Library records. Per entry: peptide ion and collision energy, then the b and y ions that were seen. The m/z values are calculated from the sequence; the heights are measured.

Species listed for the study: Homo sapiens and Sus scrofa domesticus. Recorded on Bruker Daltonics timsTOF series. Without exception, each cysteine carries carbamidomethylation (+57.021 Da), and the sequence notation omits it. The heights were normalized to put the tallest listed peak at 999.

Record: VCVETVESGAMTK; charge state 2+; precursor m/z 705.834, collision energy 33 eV
260.106:640 [b2]
359.175:752 [b3]
379.201:977 [y3]
450.238:584 [y4]
488.217:741 [b4]
507.260:528 [y5]
589.265:606 [b5]
594.292:101 [y6]
688.333:808 [b6]
723.334:629 [y7]
817.376:584 [b7]
822.403:909 [y8]
923.450:999 [y9]
1052.493:932 [y10]
1151.561:449 [y11]

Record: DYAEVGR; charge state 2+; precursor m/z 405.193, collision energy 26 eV
232.140:162 [y2]
279.098:191 [b2]
331.209:379 [y3]
350.135:109 [b3]
460.251:342 [y4]
531.289:999 [y5]
694.352:143 [y6]

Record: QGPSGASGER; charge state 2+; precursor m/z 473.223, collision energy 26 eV
448.215:643 [y4]
519.252:999 [y5]
576.274:627 [y6]
663.306:387 [y7]
760.358:790 [y8]
771.327:457 [b9]
817.380:596 [y9]

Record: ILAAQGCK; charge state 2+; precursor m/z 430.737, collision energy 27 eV
227.175:360 [b2]
307.143:599 [y2]
364.165:304 [y3]
369.250:451 [b4]
492.223:228 [y4]
563.261:61 [y5]
634.298:999 [y6]
747.382:259 [y7]

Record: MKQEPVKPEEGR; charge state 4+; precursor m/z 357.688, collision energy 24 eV
232.140:213 [y2]
361.183:216 [y3]
388.201:300 [b3]
421.234:336 [b7++]
456.251:236 [y8++]
490.226:77 [y4]
587.278:999 [y5]
715.373:253 [y6]
814.442:220 [y7]
911.495:200 [y8]

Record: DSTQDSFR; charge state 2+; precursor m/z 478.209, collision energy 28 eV
322.187:145 [y2]
409.219:399 [y3]
524.246:999 [y4]
547.199:131 [b5]
652.305:759 [y5]
753.353:669 [y6]

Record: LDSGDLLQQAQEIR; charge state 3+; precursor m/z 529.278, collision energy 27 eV
288.203:449 [y2]
372.704:75 [y6++]
373.172:469 [b4]
417.246:279 [y3]
488.199:347 [b5]
545.304:401 [y4]
601.283:523 [b6]
607.330:61 [y10++]
616.341:632 [y5]
714.367:476 [b7]
744.400:999 [y6]
842.425:510 [b8]
872.458:143 [y7]
985.543:320 [y8]

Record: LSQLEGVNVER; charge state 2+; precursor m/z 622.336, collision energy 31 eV
329.182:999 [b3]
517.273:490 [y4]
571.309:509 [b5]
673.363:490 [y6]
802.405:817 [y7]
915.489:577 [y8]

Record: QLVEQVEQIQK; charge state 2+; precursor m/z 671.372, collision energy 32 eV
242.150:999 [b2]
275.171:736 [y2]
341.218:666 [b3]
388.255:534 [y3]
470.261:356 [b4]
516.314:240 [y4]
598.320:356 [b5]
645.357:643 [y5]
697.388:325 [b6]
744.425:565 [y6]
872.484:139 [y7]
1001.526:349 [y8]
1100.595:635 [y9]
1195.632:147 [b10]

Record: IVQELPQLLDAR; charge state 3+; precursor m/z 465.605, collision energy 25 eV
246.156:516 [y2]
341.218:717 [b3]
361.183:298 [y3]
406.735:500 [y7++]
470.261:999 [b4]
474.267:902 [y4]
583.345:346 [b5]
587.351:508 [y5]
680.398:354 [b6]
715.410:362 [y6]
808.456:346 [b7]
812.462:411 [y7]

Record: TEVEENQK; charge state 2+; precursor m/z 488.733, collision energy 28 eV
275.171:999 [y2]
389.214:379 [y3]
518.257:474 [y4]
647.299:394 [y5]
746.368:489 [y6]
875.411:423 [y7]

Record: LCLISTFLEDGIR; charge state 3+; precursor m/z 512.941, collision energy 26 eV
274.122:541 [b2]
345.224:351 [y3]
351.693:565 [y6++]
387.206:684 [b3]
425.227:511 [y7++]
460.251:719 [y4]
500.290:351 [b4]
587.322:274 [b5]
589.294:375 [y5]
688.370:345 [b6]
702.378:999 [y6]
835.438:125 [b7]
849.446:250 [y7]
1037.526:54 [y9]

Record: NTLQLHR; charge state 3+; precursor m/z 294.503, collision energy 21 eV
277.164:308 [y4++]
312.178:470 [y2]
329.182:128 [b3]
333.706:226 [y5++]
425.262:999 [y3]
553.320:982 [y4]
666.405:148 [y5]

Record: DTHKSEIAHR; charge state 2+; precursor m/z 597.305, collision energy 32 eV
354.141:338 [b3]
383.215:317 [y3]
482.236:109 [b4]
496.299:302 [y4]
569.268:291 [b5]
625.342:421 [y5]
698.310:380 [b6]
712.374:999 [y6]
811.394:375 [b7]
840.469:99 [y7]
977.528:291 [y8]
1019.490:505 [b9]